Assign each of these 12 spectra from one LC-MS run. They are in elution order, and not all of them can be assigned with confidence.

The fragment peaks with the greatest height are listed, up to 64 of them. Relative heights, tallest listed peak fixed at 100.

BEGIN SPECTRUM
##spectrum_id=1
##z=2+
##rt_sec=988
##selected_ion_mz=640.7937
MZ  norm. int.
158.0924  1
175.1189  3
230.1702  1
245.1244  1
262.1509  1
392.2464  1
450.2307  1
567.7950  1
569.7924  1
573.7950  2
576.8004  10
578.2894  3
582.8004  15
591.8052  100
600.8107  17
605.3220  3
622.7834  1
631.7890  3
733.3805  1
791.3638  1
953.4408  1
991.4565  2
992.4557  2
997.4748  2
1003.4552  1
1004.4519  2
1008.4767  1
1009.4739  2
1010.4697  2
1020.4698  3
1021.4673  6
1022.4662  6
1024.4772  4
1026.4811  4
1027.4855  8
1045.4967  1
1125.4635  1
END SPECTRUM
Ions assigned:
y1 +R	175.1189
y2 +S	262.1509
y4 +ST	450.2307
y5 +Q	578.2894
b1 +(+304.21)-S	392.2464
y1-NH3	158.0924
y2-NH3	245.1244
y8-H3PO4	791.3638
b4-H3PO4	605.3220
b5-H3PO4	733.3805
precursor-H3PO4^2	591.8052
precursor-H2O^2	631.7890
Top candidate: (+304.21)-SGSS(+79.97)QSTSR
Estimated confidence: 0.50
Runners-up: (+304.21)-SGS(+79.97)SQSTSR - 0.45
Protein: Serine/arginine repetitive matrix protein 2 (SRRM2, Q9UQ35)

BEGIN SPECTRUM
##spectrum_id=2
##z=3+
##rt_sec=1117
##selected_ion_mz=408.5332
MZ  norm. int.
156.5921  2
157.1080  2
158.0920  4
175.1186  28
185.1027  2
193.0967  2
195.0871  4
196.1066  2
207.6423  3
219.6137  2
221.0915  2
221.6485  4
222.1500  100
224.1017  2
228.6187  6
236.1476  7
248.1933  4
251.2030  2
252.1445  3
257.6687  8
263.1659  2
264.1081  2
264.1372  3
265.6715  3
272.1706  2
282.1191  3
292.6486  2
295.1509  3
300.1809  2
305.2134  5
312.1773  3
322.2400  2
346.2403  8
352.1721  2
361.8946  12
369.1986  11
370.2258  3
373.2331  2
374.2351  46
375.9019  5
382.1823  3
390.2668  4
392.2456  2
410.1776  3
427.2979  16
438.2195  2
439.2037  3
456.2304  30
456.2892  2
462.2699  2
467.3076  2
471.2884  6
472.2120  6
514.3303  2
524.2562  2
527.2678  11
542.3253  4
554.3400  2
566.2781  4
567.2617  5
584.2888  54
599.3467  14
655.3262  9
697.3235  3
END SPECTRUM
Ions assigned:
y1 +R	175.1186
y2 +H	312.1773
y2^2	156.5921
y3 +G	369.1986
y3^2	185.1027
y4 +S	456.2304
y4^2	228.6187
y5 +A	527.2678
y5^2	264.1372
y6 +G	584.2888
y6^2	292.6486
y7 +A	655.3262
b1 +(+304.21)-S(+79.97)	472.2120
b4 +PAG	697.3235
y1-H2O	157.1080
y1-NH3	158.0920
y2-NH3	295.1509
y3-NH3	352.1721
y4-H2O	438.2195
y4-NH3	439.2037
y4-H2O^2	219.6137
y6-H2O	566.2781
y6-NH3	567.2617
b2-H3PO4	471.2884
b3-H3PO4	542.3253
b4-H3PO4	599.3467
int. GH	195.0871
int. SGH-H2O	264.1081
int. SGH	282.1191
intact tag	305.2134
Top candidate: (+304.21)-S(+79.97)PAGASGHR
Estimated confidence: 0.99
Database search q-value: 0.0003
Protein: Intracellular hyaluronan-binding protein 4 (HABP4, Q5JVS0)
Order not fixed by the main ion series: none

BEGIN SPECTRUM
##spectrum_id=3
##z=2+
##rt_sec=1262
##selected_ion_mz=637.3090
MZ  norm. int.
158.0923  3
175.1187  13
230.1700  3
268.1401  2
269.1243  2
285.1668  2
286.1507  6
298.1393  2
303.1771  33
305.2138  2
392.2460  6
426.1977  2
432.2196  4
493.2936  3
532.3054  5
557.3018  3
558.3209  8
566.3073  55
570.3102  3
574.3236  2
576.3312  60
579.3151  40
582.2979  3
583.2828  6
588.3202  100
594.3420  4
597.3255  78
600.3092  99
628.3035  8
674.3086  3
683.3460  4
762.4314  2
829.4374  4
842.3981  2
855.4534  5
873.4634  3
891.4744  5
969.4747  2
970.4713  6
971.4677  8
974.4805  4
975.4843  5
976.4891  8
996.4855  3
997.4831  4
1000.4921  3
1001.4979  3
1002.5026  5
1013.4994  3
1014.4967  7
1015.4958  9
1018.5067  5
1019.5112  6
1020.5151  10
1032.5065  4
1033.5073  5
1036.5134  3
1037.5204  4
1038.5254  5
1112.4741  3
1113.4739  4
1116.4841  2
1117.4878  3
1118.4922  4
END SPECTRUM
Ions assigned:
y1 +R	175.1187
y2 +Q	303.1771
y3 +E	432.2196
y5 +PA	600.3092
b1 +(+304.21)-S	392.2460
b2 +T	493.2936
b3 +T(+79.97)	674.3086
b5 +PA	842.3981
y1-NH3	158.0923
y2-H2O	285.1668
y2-NH3	286.1507
y5-H2O	582.2979
y5-NH3	583.2828
y6-H3PO4	683.3460
b3-H3PO4	576.3312
b6-H3PO4	873.4634
precursor-H3PO4^2	588.3202
precursor-H2O^2	628.3035
int. PAE	298.1393
int. PAEQ	426.1977
intact tag	305.2138
Top candidate: (+304.21)-STT(+79.97)PAEQR
Estimated confidence: 0.99
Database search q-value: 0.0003
Order not fixed by the main ion series: P4-A5

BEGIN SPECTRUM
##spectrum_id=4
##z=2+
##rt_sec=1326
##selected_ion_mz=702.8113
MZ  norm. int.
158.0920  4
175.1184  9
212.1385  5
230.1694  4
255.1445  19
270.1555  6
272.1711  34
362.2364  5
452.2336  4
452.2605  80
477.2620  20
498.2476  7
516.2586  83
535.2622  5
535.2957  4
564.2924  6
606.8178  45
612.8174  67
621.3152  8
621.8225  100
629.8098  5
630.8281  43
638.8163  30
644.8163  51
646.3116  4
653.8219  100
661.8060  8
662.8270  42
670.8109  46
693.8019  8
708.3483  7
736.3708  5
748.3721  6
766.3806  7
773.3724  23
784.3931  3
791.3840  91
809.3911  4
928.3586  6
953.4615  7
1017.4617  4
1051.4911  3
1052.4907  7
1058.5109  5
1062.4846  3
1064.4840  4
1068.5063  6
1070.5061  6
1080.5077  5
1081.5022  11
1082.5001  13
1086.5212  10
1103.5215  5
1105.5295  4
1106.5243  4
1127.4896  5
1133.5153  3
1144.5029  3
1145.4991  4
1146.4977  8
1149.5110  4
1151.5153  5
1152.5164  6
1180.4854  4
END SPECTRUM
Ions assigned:
y1 +R	175.1184
y2 +P	272.1711
y4 +PM(+15.99)	516.2586
y8	928.3586
b1 +(+304.21)-G	362.2364
b2 +D	477.2620
b3 +S	564.2924
b4 +G	621.3152
b5 +S	708.3483
y1-NH3	158.0920
y2-NH3	255.1445
y4-CH4SO	452.2605
y4-H2O	498.2476
b6-H3PO4	791.3840
precursor-H3PO4^2	653.8219
precursor-CH4SO^2	670.8109
precursor-H2O^2	693.8019
Top candidate: (+304.21)-GDSGST(+79.97)PM(+15.99)PR
Estimated confidence: 0.98
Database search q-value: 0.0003
Protein: Mitoguardin 2 (MIGA2, Q7L4E1)
Order not fixed by the main ion series: P7-M8

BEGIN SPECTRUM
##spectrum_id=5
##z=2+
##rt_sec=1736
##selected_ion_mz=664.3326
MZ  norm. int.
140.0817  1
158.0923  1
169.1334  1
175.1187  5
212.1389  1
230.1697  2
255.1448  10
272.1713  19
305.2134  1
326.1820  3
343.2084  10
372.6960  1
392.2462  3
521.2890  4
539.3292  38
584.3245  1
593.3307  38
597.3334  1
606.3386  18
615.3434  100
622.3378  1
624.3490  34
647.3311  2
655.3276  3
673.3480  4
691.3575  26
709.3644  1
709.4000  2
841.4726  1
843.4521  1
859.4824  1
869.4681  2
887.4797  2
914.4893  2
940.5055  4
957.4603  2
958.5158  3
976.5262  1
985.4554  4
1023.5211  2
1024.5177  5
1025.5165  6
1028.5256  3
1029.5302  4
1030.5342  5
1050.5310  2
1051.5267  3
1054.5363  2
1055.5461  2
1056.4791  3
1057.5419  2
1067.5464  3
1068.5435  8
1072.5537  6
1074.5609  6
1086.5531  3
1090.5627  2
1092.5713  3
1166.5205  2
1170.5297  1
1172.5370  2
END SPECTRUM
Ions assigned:
y1 +R	175.1187
y2 +P	272.1713
y3 +A	343.2084
y5 +PV	539.3292
b1 +(+304.21)-S	392.2462
b2 +E	521.2890
b3 +T	622.3378
b6 +S(+79.97)PV	985.4554
y1-NH3	158.0923
y2-NH3	255.1448
y3-NH3	326.1820
y7-H3PO4	709.4000
b4-H3PO4	691.3575
b6-H3PO4	887.4797
b7-H3PO4	958.5158
a6	957.4603
precursor-H3PO4^2	615.3434
precursor-H2O^2	655.3276
intact tag	305.2134
Top candidate: (+304.21)-SETS(+79.97)PVAPR
Estimated confidence: 0.99
Protein: Rap guanine nucleotide exchange factor 2 (RAPGEF2, Q9Y4G8)
Order not fixed by the main ion series: P5-V6

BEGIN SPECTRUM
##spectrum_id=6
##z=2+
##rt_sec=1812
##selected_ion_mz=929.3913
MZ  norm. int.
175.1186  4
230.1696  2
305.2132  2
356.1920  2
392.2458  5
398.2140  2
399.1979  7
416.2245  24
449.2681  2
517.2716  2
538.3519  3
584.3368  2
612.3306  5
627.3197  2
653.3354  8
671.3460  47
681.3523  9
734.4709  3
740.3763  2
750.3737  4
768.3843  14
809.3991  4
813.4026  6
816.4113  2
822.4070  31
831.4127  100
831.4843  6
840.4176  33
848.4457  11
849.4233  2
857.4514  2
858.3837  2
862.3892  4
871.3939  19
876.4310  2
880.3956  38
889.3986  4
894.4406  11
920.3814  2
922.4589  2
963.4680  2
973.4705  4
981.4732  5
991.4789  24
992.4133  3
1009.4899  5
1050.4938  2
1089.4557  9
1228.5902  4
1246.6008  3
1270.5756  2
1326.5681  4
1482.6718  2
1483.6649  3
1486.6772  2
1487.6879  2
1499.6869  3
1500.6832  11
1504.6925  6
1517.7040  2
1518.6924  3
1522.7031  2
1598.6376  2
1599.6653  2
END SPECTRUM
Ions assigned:
y1 +R	175.1186
y4 +PGS	416.2245
y5 +T	517.2716
y7 +PG	671.3460
y10 +PGS(+79.97)	992.4133
b1 +(+304.21)-S	392.2458
b2 +G	449.2681
b3 +Y	612.3306
y4-H2O	398.2140
y4-NH3	399.1979
y7-H2O	653.3354
y10-H3PO4	894.4406
y11-H3PO4	981.4732
b4-H3PO4	681.3523
b5-H3PO4	768.3843
b7-H3PO4	922.4589
b8-H3PO4	1089.4557
a3	584.3368
precursor-H3PO4^2	880.3956
precursor-H2O^2	920.3814
intact tag	305.2132
Top candidate: (+304.21)-SGYS(+79.97)SPGS(+79.97)PGTPGSR
Estimated confidence: 0.95
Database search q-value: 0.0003
Protein: Microtubule-associated protein tau (MAPT, P10636)
Order not fixed by the main ion series: S4-S5, P6-S8, P9-G10, P12-S14

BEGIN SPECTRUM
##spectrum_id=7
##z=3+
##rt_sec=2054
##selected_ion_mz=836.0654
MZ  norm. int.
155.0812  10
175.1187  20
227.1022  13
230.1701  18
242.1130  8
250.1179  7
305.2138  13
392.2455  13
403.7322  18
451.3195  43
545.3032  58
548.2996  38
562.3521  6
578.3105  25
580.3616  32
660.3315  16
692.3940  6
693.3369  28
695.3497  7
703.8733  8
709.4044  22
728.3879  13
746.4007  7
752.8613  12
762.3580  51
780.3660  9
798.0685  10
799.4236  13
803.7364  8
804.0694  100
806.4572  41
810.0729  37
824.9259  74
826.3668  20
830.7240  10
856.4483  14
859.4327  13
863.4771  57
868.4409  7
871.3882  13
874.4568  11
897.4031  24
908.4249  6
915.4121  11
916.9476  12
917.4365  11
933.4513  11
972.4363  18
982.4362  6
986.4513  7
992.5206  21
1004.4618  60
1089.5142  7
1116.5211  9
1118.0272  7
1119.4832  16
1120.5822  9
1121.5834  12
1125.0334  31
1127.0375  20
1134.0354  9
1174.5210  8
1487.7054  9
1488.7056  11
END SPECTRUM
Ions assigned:
y1 +K(+304.21)	451.3195
y2 +E	580.3616
y3 +E	709.4044
y4 +P	806.4572
y4^2	403.7322
y5 +G	863.4771
y6 +E	992.5206
y8 +GA	1120.5822
b1 +(+304.21)-S	392.2455
b6	915.4121
b7 +G	972.4363
y2-H2O	562.3521
b3-H3PO4	548.2996
b5-H3PO4	746.4007
b5-H2O	826.3668
b6-H2O	897.4031
b7-H3PO4	874.4568
int. GPS	242.1130
intact tag	305.2138
y8+i	1121.5834
Top candidate: (+304.21)-SSS(+79.97)PTAGPSTEGAEGPEEK(+304.21)
Estimated confidence: 0.80
Runners-up: (+304.21)-SS(+79.97)SPTAGPSTEGAEGPEEK(+304.21) - 0.15
Protein: Lysine-specific demethylase 2B (KDM2B, Q8NHM5)

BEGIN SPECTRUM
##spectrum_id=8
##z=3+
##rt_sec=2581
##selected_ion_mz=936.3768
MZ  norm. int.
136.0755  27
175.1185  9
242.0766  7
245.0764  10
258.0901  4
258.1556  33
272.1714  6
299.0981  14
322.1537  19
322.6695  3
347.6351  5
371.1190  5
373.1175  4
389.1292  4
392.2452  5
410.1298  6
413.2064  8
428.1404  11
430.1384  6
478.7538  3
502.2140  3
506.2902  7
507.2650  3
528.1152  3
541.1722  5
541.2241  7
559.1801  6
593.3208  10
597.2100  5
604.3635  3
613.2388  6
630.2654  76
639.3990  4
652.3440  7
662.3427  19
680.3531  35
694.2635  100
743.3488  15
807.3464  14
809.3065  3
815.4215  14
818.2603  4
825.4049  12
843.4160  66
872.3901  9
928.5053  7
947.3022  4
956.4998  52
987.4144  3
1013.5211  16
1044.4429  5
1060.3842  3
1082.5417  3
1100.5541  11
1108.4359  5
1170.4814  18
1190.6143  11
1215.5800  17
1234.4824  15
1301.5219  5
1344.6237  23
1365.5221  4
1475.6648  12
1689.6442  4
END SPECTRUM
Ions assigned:
y1 +R	175.1185
y2 +M(+15.99)	322.1537
y4 +C(+57.02)D	597.2100
y5 +P	694.2635
y5^2	347.6351
y6 +L	807.3464
y9 +GDE	1108.4359
b1 +(+304.21)-S	392.2452
b2 +N	506.2902
b3 +S	593.3208
b4 +S	680.3531
b5 +Y	843.4160
b6 +L	956.4998
b7 +G	1013.5211
b8 +S	1100.5541
b9 +D	1215.5800
b10 +E	1344.6237
b11 +M	1475.6648
y2-CH4SO	258.1556
y5-CH4SO	630.2654
y6-CH4SO	743.3488
y7-CH4SO	872.3901
y8-CH4SO	987.4144
y9-CH4SO	1044.4429
y11-H3PO4	1234.4824
y12-H3PO4	1365.5221
b4-H2O	662.3427
b5-H2O	825.4049
b8-H2O	1082.5417
a5	815.4215
a6	928.5053
int. DE	245.0764
int. PC(+57.02)	258.0901
int. PC(+57.02)D	373.1175
int. GSDE	389.1292
imm. Y	136.0755
Top candidate: (+304.21)-SNSSYLGSDEMGS(+79.97)GDELPC(+57.02)DM(+15.99)R
Estimated confidence: 0.99
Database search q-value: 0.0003
Protein: Phosphatidylinositol 3,4,5-trisphosphate-dependent Rac exchanger 1 protein (PREX1, Q8TCU6)
Order not fixed by the main ion series: G12-S13, G14-E16, C19-D20

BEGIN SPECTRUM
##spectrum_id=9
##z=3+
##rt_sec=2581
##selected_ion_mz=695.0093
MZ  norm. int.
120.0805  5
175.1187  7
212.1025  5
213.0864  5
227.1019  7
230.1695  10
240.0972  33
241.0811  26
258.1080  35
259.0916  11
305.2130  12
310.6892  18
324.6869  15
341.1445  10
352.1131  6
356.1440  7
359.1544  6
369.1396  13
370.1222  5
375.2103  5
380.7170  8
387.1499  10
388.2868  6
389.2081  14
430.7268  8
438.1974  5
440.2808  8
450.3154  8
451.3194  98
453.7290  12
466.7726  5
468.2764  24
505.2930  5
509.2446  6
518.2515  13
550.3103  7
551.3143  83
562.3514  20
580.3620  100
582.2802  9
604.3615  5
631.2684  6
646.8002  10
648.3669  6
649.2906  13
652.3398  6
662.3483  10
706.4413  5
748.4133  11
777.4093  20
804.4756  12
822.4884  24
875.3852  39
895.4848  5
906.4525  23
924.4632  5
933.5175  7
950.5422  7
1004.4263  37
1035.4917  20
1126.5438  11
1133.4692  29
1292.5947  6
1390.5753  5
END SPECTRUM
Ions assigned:
y1 +K(+304.21)	451.3194
y2 +E	580.3620
y4 +EL	822.4884
y5 +Q	950.5422
b1 +(+304.21)-Y	468.2764
b2 +T(+79.97)	649.2906
b4 +PE	875.3852
b5 +E	1004.4263
b6 +E	1133.4692
b8 +QE	1390.5753
y2-H2O	562.3514
y4-H2O	804.4756
y5-NH3	933.5175
y5-H2O^2	466.7726
b2-H3PO4	551.3143
b3-H3PO4	648.3669
b4-H3PO4	777.4093
b5-H3PO4	906.4525
b6-H3PO4	1035.4917
b8-H3PO4	1292.5947
a1	440.2808
precursor-H3PO4^3	662.3483
int. PE	227.1019
int. EQ-H2O	240.0972
int. EE-H2O	241.0811
int. EQ	258.1080
int. EE	259.0916
int. PEE	356.1440
int. EEQ-H2O	369.1396
int. EEQ	387.1499
intact tag	305.2130
Top candidate: (+304.21)-YT(+79.97)PEEEQELEK(+304.21)
Estimated confidence: 0.99
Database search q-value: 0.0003
Protein: Protein ITPRID2 (ITPRID2, P28290)
Order not fixed by the main ion series: P3-E4

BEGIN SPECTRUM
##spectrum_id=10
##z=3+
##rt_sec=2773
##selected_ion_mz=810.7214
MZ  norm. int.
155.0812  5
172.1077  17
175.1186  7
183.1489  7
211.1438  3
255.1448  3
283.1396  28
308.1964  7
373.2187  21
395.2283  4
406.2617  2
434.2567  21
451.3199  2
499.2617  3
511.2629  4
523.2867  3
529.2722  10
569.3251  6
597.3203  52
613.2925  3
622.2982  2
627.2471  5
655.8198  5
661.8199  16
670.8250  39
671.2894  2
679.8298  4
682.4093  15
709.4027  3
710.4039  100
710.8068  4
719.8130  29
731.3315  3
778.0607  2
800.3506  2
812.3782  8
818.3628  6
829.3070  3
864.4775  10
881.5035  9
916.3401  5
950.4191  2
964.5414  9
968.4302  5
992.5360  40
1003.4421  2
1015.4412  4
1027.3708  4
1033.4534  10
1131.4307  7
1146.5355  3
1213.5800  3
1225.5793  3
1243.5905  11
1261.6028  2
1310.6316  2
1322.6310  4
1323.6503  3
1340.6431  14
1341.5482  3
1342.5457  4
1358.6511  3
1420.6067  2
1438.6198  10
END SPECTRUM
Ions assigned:
y1 +R	175.1186
y3 +PT	373.2187
y5 +SS(+79.97)	627.2471
y7 +SD	829.3070
y8 +S	916.3401
y10 +SQ	1131.4307
y12^2 +PL	671.2894
y13 +P	1438.6198
y13^2	719.8130
b1 +(+304.21)-E	434.2567
b2 +Y	597.3203
b3 +I	710.4039
b5 +PG	864.4775
b6 +Q	992.5360
y5-H3PO4	529.2722
y7-H3PO4	731.3315
y8-H3PO4	818.3628
y9-NH3	1027.3708
y10-H3PO4	1033.4534
y11-H3PO4	1146.5355
y12-H3PO4	1243.5905
y12-H3PO4^2	622.2982
y13-H3PO4	1340.6431
y13-H2O	1420.6067
y13-H3PO4^2	670.8250
y13-H2O^2	710.8068
a1	406.2617
a2	569.3251
a3	682.4093
a6	964.5414
precursor-H3PO4^3	778.0607
int. PG	155.0812
int. IP-CO	183.1489
int. IP	211.1438
int. PGQ	283.1396
int. PPL	308.1964
int. PPLS	395.2283
int. PPLSQ	523.2867
Top candidate: (+304.21)-EYIPGQPPLSQSSDSS(+79.97)PTR
Estimated confidence: 0.75
Runners-up: (+304.21)-EYIPGQPPLSQSSDS(+79.97)SPTR - 0.20
Protein: Bifunctional glutamate/proline--tRNA ligase (EPRS1, P07814)

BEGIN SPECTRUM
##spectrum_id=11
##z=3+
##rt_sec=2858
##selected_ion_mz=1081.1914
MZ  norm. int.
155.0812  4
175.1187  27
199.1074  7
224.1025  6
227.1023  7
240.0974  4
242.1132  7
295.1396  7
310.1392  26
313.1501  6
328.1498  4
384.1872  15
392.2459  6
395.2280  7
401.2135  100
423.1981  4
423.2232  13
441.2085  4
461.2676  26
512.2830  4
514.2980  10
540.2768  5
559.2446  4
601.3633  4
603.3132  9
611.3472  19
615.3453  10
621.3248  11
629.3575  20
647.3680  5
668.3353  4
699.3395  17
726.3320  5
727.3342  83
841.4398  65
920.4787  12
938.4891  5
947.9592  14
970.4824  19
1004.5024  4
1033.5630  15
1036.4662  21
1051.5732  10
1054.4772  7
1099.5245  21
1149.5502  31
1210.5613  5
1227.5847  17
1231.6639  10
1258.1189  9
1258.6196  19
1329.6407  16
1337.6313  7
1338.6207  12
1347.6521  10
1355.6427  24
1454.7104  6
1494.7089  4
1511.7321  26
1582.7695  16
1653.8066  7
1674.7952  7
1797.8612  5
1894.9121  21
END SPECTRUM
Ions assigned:
y1 +R	175.1187
y3 +PE	401.2135
y4 +I	514.2980
y5 +T	615.3453
y7 +PE	841.4398
y8 +E	970.4824
y9 +E	1099.5245
y10 +Q	1227.5847
y11 +Q	1355.6427
y12 +V	1454.7104
y13 +G	1511.7321
y14 +A	1582.7695
y15 +A	1653.8066
y17 +GS	1797.8612
y18 +P	1894.9121
y18^2	947.9592
y24^2	1258.1189
b1 +(+304.21)-S	392.2459
b2 +S(+79.97)	559.2446
b4 +PA	727.3342
b7 +PPD	1036.4662
b8 +L	1149.5502
b10 +PT	1347.6521
y3-NH3	384.1872
y10-NH3	1210.5613
y11-H2O	1337.6313
y11-NH3	1338.6207
y13-NH3	1494.7089
b2-H3PO4	461.2676
b4-H3PO4	629.3575
b7-H3PO4	938.4891
b8-H3PO4	1051.5732
b10-H2O	1329.6407
a4	699.3395
int. PG	155.0812
int. PT	199.1074
int. PGS-H2O	224.1025
int. EP	227.1023
int. PGS	242.1132
int. PPD	310.1392
int. PGSA	313.1501
int. PET	328.1498
int. PPDL	423.2232
int. PGSAAG	441.2085
int. PPDLPT	621.3248
y24^2+i	1258.6196
Top candidate: (+304.21)-SS(+79.97)PAPPDLPTPGSAAGVQQEEPETIPER
Estimated confidence: 0.98
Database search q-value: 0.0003
Protein: Zinc finger and SCAN domain-containing protein 18 (ZSCAN18, Q8TBC5)
Order not fixed by the main ion series: P3-A4, P5-D7, P9-T10, G12-S13, P22-E23, P26-E27

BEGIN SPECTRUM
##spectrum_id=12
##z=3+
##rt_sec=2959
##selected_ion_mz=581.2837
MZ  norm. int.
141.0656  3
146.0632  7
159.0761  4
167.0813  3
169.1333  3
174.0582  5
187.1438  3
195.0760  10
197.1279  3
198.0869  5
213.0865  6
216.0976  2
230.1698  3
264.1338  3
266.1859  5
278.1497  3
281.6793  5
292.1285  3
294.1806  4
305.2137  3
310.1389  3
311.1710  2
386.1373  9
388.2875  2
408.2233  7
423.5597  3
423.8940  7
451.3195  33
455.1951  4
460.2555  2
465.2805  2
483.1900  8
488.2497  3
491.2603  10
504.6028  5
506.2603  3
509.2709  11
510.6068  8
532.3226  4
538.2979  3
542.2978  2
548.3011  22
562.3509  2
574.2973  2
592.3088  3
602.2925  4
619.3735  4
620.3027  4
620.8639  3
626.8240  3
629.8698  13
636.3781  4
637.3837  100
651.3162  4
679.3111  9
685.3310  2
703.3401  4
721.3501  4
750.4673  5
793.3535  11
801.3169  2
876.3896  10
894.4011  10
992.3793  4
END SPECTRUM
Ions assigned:
y1 +K(+304.21)	451.3195
y3 +GE	637.3837
y4 +I	750.4673
y9^2	629.8698
b1 +(+42.01)-M	174.0582
b8	992.3793
y2-H2O	562.3509
y2-H2O^2	281.6793
y3-H2O	619.3735
y9-H2O^2	620.8639
b3-H3PO4	386.1373
b4-H3PO4	483.1900
b6-H3PO4	679.3111
b7-H3PO4	793.3535
b8-H3PO4	894.4011
a1	146.0632
int. PV-CO	169.1333
int. PV	197.1279
int. NT-H2O	198.0869
int. NT	216.0976
int. PPV	294.1806
int. PVN	311.1710
int. PPVN	408.2233
int. PPVNT	509.2709
intact tag	305.2137
Top candidate: (+42.01)-MET(+79.97)PPVNTIGEK(+304.21)
Estimated confidence: 0.99
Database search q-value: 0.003
Protein: FK506-binding protein-like (FKBPL, Q9UIM3)
Order not fixed by the main ion series: E2-T3, P4-T8, G10-E11

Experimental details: The sample material stems from Homo sapiens. The study builds a human iPSC-derived sensory neuron model of paclitaxel-induced axon degeneration and screens kinase inhibitors for neuroprotection, identifying STE20 kinases (MAP4K4, MINK1, TNIK) as targets. This dataset holds the 24 high-pH reversed-phase fractions of one TMTpro 18plex phosphoproteome multiplex, in which the compared conditions are mixed within each run. SDS lysis, reduction/alkylation, methanol/chloroform precipitation, Lys-C/trypsin digestion, Fe-NTA phosphopeptide enrichment, TMTpro 18plex labelling, high-pH reversed-phase fractionation into 24 fractions, LC-MS/MS on Orbitrap Ascend. Protein digestion was performed with trypsin. The instrument was Orbitrap Ascend, and the fragmentation method was HCD.